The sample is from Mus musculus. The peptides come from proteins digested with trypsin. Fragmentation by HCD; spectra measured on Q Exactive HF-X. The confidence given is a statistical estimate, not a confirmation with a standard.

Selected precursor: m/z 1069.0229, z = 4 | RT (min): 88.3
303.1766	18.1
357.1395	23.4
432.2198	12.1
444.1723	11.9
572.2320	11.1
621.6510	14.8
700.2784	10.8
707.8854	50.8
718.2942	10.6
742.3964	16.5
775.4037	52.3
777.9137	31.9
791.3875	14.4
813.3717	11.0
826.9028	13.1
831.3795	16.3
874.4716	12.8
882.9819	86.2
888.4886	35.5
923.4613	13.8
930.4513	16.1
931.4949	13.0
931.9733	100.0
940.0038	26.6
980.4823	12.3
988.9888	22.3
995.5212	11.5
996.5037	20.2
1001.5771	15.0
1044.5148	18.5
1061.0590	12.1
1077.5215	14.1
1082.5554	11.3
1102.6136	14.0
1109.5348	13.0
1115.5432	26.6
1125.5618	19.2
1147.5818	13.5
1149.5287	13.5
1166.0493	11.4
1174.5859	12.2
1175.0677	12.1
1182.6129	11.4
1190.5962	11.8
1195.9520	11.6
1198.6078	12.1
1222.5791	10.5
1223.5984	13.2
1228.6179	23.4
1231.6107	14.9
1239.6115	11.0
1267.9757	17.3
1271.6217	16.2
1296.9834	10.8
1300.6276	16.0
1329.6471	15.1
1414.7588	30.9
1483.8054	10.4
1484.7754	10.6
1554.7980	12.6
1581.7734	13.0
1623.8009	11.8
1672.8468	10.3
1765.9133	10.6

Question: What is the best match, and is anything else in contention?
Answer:
1. ADTSSQGALVFLSKDYEIENQNPLAS(+79.97)PTNTLLGSAKEQR (prob. 99%)

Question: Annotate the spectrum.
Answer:
y2	303.1766
b4-18	357.1395
y3	432.2198
b5-18	444.1723
b6-18	572.2320
y17^3+	621.6510
b8-18	700.2784
y13^2+	707.8854
b8	718.2942
y14-98^2+	742.3964
y7	775.4037
y15-98^2+	777.9137
y14^2+	791.3875
b9-18	813.3717
y15^2+	826.9028
b9	831.3795
y17-98^2+	882.9819
y8	888.4886
y17-17^2+	923.4613
b10	930.4513
y17^2+	931.9733
y18-98^2+	940.0038
y18-17^2+	980.4823
y18^2+	988.9888
y9	1001.5771
parent-98^4+	1044.5148
y20-98^2+	1061.0590
b11	1077.5215
y10	1102.6136
y21-98^2+	1125.5618
y21-17^2+	1166.0493
y21^2+	1174.5859
b12	1190.5962
y22-17^2+	1222.5791
y33^3+	1228.6179
y13	1414.7588
y14-98	1483.8054
y15-98	1554.7980
y14	1581.7734
y30-98^2+	1672.8468
y16	1765.9133